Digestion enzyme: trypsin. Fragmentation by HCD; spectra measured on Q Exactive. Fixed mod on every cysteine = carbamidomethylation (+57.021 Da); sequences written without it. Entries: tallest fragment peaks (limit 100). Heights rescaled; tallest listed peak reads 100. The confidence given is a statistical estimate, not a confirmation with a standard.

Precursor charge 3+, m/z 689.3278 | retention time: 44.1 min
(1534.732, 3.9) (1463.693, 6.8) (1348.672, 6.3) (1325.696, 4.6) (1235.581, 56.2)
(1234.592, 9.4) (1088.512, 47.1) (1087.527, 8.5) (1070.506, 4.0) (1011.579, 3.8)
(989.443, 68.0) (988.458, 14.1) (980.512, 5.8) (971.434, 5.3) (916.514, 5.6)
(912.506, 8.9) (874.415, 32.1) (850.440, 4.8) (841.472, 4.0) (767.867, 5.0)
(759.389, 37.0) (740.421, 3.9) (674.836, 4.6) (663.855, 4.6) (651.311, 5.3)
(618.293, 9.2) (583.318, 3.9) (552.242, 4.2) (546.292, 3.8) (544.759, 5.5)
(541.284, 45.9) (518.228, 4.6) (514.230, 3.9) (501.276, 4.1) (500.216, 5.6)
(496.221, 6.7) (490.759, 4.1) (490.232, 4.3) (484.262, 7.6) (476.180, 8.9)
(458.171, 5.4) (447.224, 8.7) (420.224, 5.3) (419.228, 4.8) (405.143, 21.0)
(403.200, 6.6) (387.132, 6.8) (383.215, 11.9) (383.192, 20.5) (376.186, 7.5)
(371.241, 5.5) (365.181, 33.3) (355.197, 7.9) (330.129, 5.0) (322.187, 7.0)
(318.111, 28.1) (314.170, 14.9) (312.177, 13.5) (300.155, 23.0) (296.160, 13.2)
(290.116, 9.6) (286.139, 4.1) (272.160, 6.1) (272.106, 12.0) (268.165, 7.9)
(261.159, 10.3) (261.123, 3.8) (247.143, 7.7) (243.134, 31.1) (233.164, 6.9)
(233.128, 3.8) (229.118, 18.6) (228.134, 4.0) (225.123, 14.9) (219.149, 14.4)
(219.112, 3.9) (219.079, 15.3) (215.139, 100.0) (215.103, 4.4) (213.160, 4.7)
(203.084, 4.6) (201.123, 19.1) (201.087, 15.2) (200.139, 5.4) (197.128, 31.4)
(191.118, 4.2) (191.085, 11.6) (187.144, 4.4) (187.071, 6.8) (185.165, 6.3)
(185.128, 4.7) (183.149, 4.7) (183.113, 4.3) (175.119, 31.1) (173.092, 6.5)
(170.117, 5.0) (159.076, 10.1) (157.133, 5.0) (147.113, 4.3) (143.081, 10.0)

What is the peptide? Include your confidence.
ELASMADIFVN[Deamidated]DAFGTAHR
Match confidence: 0.98

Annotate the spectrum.
157.133 internal LA-CO; 159.076 internal AS; 173.092 internal TA; 175.119 y1; 185.128 internal LA; 187.071 internal AD; 191.085 internal SM-CO; 191.118 internal AF-CO; 201.123 internal DI-CO; 203.084 internal MA; 215.103 internal VN[Deamidated]; 215.139 a2; 219.079 internal SM; 219.112 internal AF; 219.149 internal FV-CO; 225.123 b2-H2O; 229.118 internal DI; 233.164 internal IF-CO; 243.134 b2; 247.143 internal FV; 261.159 internal IF; 272.106 internal ASM-H2O; 272.160 internal LAS; 290.116 internal ASM; 296.160 b3-H2O; 300.155 internal ADI; 312.177 y2; 314.170 b3; 318.111 internal MAD; 330.129 internal VN[Deamidated]D; 376.186 internal DIF; 383.192 b4-H2O; 383.215 y3; 403.200 internal LASM; 405.143 internal SMAD; 447.224 internal ADIF; 484.262 y4; 514.230 b5-H2O; 541.284 y5; 544.759 y10^2; 618.293 y11^2; 674.836 y12^2; 759.389 y7; 767.867 y14^2; 874.415 y8; 971.434 y9-H2O; 989.443 y9; 1070.506 y10-H2O; 1088.512 y10; 1235.581 y11; 1348.672 y12; 1463.693 y13; 1534.732 y14

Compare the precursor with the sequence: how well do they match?
The expected m/z is 689.3264, making the error +2.0 ppm.

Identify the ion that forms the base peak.
The ion a2 accounts for m/z 215.139: the first 2 residues (EL), charge 1+, minus CO.

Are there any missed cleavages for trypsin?
Missed sites: 0.

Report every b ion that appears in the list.
b2 and b3.